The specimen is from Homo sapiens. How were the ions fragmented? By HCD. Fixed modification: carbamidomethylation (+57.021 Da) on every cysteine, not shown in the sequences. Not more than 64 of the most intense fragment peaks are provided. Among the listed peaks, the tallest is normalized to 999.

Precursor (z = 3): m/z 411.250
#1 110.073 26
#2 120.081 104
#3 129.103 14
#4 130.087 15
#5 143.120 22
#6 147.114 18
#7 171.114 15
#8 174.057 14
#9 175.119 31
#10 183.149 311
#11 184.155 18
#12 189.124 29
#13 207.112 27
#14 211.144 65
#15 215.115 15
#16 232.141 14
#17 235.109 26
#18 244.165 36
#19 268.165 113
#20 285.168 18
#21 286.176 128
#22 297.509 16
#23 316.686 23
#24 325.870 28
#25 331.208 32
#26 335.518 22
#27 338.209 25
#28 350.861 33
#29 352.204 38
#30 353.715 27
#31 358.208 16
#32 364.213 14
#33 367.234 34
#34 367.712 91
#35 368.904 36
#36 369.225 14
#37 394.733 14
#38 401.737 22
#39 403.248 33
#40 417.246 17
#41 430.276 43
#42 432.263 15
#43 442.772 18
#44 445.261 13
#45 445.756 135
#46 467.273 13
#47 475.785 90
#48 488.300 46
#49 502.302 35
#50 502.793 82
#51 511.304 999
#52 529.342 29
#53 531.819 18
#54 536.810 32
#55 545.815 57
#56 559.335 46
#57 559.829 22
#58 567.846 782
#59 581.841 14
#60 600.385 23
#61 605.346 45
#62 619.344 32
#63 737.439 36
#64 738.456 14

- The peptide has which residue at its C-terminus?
  The residue is arginine (R).

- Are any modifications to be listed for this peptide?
  None to report.

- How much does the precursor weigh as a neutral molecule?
  By the relation M = (m/z − 1.00728) × 3, M is 1230.728 Da.

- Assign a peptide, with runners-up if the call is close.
  PIAGRHAVVVGR
Confidence: 0.99

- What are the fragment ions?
  imm(H) at 110.073, int. AV at 171.114, y1 at 175.119, a2 at 183.149, a2+i at 184.155, b2 at 211.144, y2-17 at 215.115, y2 at 232.141, int. AGR at 285.168, b6(2+) at 316.686, y3 at 331.208, b7(2+) at 352.204, y7(2+) at 369.225, b8(2+) at 401.737, y4 at 430.276, y9-17(2+) at 467.273, y9(2+) at 475.785, y10-17(2+) at 502.793, y10(2+) at 511.304, y5 at 529.342, y11-17(2+) at 559.335, y11(2+) at 567.846, y6 at 600.385, y7 at 737.439

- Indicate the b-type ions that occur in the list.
  b2, b6, b7 and b8.

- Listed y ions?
  y1, y2, y3, y4, y5, y6, y7, y9, y10 and y11.